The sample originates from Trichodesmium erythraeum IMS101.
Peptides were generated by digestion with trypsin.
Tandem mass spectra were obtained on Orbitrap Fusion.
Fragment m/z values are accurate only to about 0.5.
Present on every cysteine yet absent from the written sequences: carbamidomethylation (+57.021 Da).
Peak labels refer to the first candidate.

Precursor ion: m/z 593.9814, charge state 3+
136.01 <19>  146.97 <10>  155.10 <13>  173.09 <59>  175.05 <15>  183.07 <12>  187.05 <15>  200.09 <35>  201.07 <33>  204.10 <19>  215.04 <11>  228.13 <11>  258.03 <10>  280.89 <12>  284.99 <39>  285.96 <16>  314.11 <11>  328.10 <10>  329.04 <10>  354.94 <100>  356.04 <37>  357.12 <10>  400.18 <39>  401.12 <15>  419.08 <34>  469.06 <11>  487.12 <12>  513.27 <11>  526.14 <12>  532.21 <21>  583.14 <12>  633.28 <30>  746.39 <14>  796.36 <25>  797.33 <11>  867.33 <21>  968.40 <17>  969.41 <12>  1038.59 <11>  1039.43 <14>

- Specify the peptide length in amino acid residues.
  Residues: 17.

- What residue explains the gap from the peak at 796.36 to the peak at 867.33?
  Gap of 70.97 observed, consistent with residue mass 71.04 for alanine (A).

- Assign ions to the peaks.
  y_1+ +K = 146.97 | y_4+ +GSQ = 419.08 | y_5+ +I = 532.21 | y_6+ +T = 633.28 | y_7+ +Y = 796.36 | y_8+ +A = 867.33 | y_9+ +T = 968.40 | b_3+ +SII = 314.11 | y_2-NH3+ = 258.03 | b_2-H2O+ = 183.07 | a_2+ = 173.09 | imm(Y) = 136.01 | y_7+ M+1 = 797.33 | y_9+ M+1 = 969.41

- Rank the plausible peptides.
  SIIGPACITAYTIGSQK (confidence 99%)

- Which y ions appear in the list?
  y1, y4, y5, y6, y7, y8 and y9.

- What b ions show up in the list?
  b3.

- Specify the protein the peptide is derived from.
  Diaminopimelate decarboxylase (lysA, Q112C4), residues 325 to 341.